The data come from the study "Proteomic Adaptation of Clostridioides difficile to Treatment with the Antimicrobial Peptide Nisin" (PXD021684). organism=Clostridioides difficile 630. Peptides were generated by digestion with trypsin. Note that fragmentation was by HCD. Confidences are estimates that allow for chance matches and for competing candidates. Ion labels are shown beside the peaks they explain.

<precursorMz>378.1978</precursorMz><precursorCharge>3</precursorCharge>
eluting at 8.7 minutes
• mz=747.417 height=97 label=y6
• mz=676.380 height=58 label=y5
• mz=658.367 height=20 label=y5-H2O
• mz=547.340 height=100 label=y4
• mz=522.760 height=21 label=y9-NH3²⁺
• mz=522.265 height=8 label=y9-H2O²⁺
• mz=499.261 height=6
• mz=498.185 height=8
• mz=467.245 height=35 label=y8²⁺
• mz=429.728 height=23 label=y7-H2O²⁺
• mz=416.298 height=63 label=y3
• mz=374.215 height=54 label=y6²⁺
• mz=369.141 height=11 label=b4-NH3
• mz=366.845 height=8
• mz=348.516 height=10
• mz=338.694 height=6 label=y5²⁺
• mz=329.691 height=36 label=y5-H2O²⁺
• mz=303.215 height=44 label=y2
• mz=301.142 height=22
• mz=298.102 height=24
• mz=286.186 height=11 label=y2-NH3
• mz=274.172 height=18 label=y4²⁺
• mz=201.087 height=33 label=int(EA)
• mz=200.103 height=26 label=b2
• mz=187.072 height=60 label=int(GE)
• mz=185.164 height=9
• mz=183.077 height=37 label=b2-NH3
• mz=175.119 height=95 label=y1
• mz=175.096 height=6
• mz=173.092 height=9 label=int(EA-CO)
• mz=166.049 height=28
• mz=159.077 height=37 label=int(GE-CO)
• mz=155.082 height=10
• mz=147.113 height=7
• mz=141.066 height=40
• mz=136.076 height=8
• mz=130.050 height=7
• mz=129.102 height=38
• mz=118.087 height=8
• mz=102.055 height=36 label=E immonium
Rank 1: AQGEAEMIKR
Certainty: very strong, 99%
Mods: none | Chemical formula: C46H81N15O16S | Error: +0.8 ppm | Bond coverage: 7 of 9 | Source protein: Band 7 domain-containing protein (CD630_08810, Q18A72) | Protein positions: 251-260 | Order not fixed by the main ion series: A1-Q2, G3-E4